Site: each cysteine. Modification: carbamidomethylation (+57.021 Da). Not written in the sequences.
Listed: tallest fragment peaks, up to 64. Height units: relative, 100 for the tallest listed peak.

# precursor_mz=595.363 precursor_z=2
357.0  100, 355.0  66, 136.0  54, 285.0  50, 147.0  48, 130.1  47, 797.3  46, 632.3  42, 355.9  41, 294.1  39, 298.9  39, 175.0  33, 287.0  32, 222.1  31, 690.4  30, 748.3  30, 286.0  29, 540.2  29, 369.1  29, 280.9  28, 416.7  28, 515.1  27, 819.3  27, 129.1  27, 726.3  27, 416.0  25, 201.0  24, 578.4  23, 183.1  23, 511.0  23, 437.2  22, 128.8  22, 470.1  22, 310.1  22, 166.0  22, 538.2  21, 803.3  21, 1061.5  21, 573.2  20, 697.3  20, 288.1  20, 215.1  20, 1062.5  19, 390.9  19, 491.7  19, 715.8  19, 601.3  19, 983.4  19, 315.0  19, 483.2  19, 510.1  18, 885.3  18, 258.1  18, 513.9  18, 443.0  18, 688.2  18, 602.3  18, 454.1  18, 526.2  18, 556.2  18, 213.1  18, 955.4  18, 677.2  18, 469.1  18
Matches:
1. KEEIILAVFK: 99%
Monoisotopic mass: 1188.7118 Da
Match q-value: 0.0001
Source protein: Amino acid adenylation domain (Tery_2968, Q110E8)
Protein positions: 254-263
Stretches of unproven order: none
Fragment matches: 147.0 -> y1, 258.1 -> b2, 294.1 -> y2, 369.1 -> b3-H2O, 483.2 -> b4-NH3, 690.4 -> y6, 726.3 -> b6, 797.3 -> b7, 803.3 -> y7, 1061.5 -> y9

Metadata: The sample comes from Trichodesmium erythraeum IMS101. The sample: strain: IMS101. Enzyme: trypsin. Data were collected on Orbitrap Fusion. Fragment m/z values are accurate only to about 0.5.